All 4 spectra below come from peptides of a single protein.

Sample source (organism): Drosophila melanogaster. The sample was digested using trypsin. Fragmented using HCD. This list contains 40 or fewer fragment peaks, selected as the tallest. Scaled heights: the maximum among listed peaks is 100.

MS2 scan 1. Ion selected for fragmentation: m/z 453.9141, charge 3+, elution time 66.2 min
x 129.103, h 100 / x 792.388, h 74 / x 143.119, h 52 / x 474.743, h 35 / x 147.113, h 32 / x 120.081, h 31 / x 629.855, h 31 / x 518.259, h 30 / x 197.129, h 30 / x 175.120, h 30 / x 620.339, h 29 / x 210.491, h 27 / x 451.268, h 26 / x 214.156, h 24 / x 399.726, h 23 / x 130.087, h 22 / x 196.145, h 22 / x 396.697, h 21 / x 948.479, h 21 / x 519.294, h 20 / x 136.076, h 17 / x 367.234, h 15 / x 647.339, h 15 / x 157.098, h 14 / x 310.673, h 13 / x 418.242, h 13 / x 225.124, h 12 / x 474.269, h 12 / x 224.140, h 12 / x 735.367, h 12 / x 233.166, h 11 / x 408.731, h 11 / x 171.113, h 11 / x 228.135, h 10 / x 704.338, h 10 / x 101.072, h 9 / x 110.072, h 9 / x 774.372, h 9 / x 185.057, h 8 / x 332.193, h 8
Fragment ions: 175.120 y1 +R | 418.242 y3 +KD | 519.294 y4 +T | 620.339 y5 +T | 310.673 y5^2 | 735.367 y6 +D | 792.388 y7 +G | 396.697 y7^2 | 948.479 y9 +GV | 474.743 y9^2 | 774.372 y7-18 | 224.140 b2-18 | 225.124 b2-17 | 451.268 b5-18 | 101.072 a1 | 214.156 a2 | 228.135 internal-GIG
Rank 1: QLGIGVGDTTKDR
Probability correct: 0.99

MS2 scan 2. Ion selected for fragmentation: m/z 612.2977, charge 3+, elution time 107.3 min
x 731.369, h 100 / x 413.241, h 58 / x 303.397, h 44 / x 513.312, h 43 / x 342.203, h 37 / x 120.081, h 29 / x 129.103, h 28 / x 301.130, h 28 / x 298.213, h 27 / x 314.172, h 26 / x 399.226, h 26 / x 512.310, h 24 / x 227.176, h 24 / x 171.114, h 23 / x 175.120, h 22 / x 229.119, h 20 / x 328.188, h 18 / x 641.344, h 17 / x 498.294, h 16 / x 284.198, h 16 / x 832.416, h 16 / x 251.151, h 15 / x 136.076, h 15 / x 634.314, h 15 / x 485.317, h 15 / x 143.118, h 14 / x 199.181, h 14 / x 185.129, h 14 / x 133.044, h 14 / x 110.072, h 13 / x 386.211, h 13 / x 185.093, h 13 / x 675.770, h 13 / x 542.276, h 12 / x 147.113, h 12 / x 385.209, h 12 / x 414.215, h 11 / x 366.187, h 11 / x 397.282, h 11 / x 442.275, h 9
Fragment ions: 175.120 y1 +R | 634.314 y4 +C[Carbamidomethyl]WL | 731.369 y5 +P | 366.187 y5^2 | 832.416 y6 +T | 301.130 b2 +YH | 414.215 b3 +I | 542.276 b4 +Q | 641.344 b5 +V | 110.072 H immonium | 133.044 C(cam) immonium | 136.076 Y immonium
Rank 1: YHIQVC[Carbamidomethyl]TTTPC[Carbamidomethyl]WLR
Probability correct: 0.99

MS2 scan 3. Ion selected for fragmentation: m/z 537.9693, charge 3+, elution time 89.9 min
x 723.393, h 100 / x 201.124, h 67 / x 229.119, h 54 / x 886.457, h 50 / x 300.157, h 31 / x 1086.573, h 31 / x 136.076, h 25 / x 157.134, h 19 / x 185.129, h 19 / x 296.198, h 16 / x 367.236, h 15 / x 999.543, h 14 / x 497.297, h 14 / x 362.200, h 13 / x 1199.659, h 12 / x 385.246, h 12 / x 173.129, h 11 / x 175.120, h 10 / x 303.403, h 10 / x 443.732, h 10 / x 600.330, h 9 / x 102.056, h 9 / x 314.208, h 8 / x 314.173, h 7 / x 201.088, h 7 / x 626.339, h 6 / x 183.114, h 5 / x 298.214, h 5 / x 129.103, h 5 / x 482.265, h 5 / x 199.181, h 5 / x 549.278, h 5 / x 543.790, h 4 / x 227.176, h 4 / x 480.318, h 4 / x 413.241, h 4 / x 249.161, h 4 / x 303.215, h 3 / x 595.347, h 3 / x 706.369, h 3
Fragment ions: 175.120 y1 +R | 303.215 y2 +K | 497.297 y4 +GH | 626.339 y5 +E | 723.393 y6 +P | 362.200 y6^2 | 886.457 y7 +Y | 443.732 y7^2 | 999.543 y8 +I | 1086.573 y9 +S | 543.790 y9^2 | 1199.659 y10 +L | 600.330 y10^2 | 229.119 b2 +VE | 300.157 b3 +A | 413.241 b4 +I | 706.369 y6-17 | 595.347 b6-18 | 201.124 a2 | 385.246 a4 | 157.134 internal-AI-28 | 185.129 internal-AI | 199.181 internal-IL-28 | 201.088 internal-EA | 227.176 internal-IL | 296.198 internal-ILS-18 | 298.214 internal-AIL | 314.173 internal-EAI | 314.208 internal-ILS | 549.278 internal-PEGHK | 102.056 E immonium | 136.076 Y immonium
Rank 1: VEAILSIYPEGHKR
Probability correct: 0.99

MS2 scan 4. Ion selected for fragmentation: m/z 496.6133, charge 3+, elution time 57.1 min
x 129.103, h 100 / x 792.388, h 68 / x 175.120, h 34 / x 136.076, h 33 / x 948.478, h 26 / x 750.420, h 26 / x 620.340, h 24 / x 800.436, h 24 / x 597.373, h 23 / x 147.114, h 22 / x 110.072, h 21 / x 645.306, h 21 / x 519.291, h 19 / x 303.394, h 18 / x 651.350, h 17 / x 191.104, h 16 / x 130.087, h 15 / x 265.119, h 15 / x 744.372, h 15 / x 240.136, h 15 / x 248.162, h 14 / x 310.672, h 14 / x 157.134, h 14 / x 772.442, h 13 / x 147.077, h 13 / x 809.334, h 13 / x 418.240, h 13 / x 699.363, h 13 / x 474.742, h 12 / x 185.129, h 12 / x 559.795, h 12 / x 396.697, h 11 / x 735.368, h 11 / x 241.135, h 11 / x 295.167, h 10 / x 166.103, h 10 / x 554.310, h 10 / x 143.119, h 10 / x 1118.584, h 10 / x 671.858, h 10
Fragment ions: 175.120 y1 +R | 418.240 y3 +KD | 519.291 y4 +T | 620.340 y5 +T | 310.672 y5^2 | 735.368 y6 +D | 792.388 y7 +G | 396.697 y7^2 | 948.478 y9 +GV | 474.742 y9^2 | 1118.584 y11 +GI | 559.795 y11^2 | 597.373 b6 | 671.858 y13-17^2 | 240.136 b2-17
Rank 1: KQLGIGVGDTTKDR
Probability correct: 0.99

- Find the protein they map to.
  GH08937p (ND-24, Q7JYN2).

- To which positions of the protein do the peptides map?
  VEAILSIYPEGHKR (83-96), YHIQVCTTTPCWLR (150-163), KQLGIGVGDTTKDR (174-187), QLGIGVGDTTKDR (175-187).

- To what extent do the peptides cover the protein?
  42 of 269 amino acid residues (16%).